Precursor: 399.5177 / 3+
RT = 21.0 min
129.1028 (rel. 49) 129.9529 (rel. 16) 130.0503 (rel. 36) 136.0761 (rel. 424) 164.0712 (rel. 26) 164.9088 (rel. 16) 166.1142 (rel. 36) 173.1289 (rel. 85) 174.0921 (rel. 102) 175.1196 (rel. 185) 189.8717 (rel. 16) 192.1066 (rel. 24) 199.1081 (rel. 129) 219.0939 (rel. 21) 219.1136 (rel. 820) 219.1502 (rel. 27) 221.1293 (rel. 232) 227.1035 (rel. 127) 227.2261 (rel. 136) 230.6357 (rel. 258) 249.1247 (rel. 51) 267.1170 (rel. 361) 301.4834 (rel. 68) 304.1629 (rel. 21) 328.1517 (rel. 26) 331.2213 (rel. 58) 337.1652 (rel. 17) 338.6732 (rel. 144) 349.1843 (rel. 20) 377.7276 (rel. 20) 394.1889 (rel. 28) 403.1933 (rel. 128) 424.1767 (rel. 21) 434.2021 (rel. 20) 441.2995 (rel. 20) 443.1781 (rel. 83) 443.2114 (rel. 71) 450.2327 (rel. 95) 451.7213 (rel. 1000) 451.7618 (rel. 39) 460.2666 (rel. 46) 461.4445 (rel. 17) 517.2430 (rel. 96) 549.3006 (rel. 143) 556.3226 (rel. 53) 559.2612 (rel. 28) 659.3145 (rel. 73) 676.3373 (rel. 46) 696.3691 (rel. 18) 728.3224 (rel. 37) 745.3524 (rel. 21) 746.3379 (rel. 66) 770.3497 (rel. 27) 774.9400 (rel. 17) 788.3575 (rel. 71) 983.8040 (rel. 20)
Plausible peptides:
#1 YMPETDERR - 0.99
Mods: none; Monoisotopic mass: 1195.5292 Da; Explained intensity: 60%; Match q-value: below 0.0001; Protein match: Caprin-2 (caprin2, Q5RJ80); Order not fixed by the main ion series: T5-D6
Marked peaks: y7++ 451.7213, immonium Y 136.0761, a2 267.1170, y3++ 230.6357, y1 175.1196, y5++ 338.6732, internal-PE-CO 199.1081, y6++ 403.1933, internal-PE 227.1035, y8++ 517.2430, internal-PETD 443.1781, y5-NH3 659.3145, y7-NH3++ 443.2114, y6-NH3 788.3575, y7+++ 301.4834, y2 331.2213, y5 676.3373, y3 460.2666, internal-PETDER 728.3224, y2++ 166.1142, y6-H2O++ 394.1889, internal-PET 328.1517

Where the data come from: Organism(s): Danio rerio. Digest: trypsin. Acquired with HCD fragmentation.